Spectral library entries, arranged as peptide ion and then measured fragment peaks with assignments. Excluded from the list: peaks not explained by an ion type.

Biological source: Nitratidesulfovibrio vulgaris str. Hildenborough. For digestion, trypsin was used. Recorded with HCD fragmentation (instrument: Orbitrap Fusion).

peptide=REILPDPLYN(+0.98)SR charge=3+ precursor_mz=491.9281
(136.076 7) immonium Y
(175.119 10) y(1)
(183.150 11) internal LP-CO
(191.118 2) b(3)-H2O^2
(211.145 3) internal LP
(213.088 19) internal PD
(244.141 3) y(2)-H2O
(262.152 77) y(2)
(286.151 2) b(2)
(375.694 13) y(6)^2
(377.181 15) y(3)
(399.237 14) b(3)
(484.326 16) a(4)
(495.293 2) b(4)-NH3
(512.321 54) b(4)
(540.244 53) y(4)
(609.377 3) b(5)
(653.326 15) y(5)
(707.375 2) b(6)-NH3
(724.402 100) b(6)
(750.382 25) y(6)
(821.454 9) b(7)
(934.533 3) b(8)
Certainty: 0.99

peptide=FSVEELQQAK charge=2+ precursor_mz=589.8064
(120.081 100) immonium F
(129.103 9) y(1)-H2O
(147.113 5) y(1)
(201.124 8) y(2)-NH3
(207.114 52) a(2)
(217.098 8) b(2)-H2O
(218.151 9) y(2)
(235.108 35) b(2)
(316.168 8) b(3)-H2O
(328.201 6) y(3)-H2O
(329.184 7) y(3)-NH3
(346.211 7) y(3)
(456.262 6) y(4)-H2O
(457.242 9) y(4)-NH3
(474.270 17) y(4)
(587.354 22) y(5)
(716.399 41) y(6)
(827.426 6) y(7)-H2O
(845.440 89) y(7)
(944.507 53) y(8)
(1015.481 29) b(9)-NH3
(1031.544 33) y(9)
Certainty: 0.99

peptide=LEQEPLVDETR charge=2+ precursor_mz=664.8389
(101.071 4) immonium Q
(215.139 8) a(2)
(243.135 11) b(2)
(371.194 9) b(3)
(415.226 6) y(7)^2
(520.236 9) y(4)
(619.308 7) y(5)
(829.445 100) y(7)
(1086.539 8) y(9)
Certainty: 0.98

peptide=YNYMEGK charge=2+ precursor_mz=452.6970
(129.103 10) y(1)-H2O
(130.087 7) y(1)-NH3
(136.076 100) immonium Y
(147.113 8) y(1)
(186.124 14) y(2)-H2O
(204.135 21) y(2)
(250.119 4) a(2)
(261.089 9) b(2)-NH3
(267.117 7) internal YM-CO
(278.115 16) b(2)
(295.114 3) internal YM
(315.168 18) y(3)-H2O
(333.179 16) y(3)
(464.220 13) y(4)
(627.283 16) y(5)
(724.300 9) y(6)-NH3
(741.328 14) y(6)
Certainty: 0.99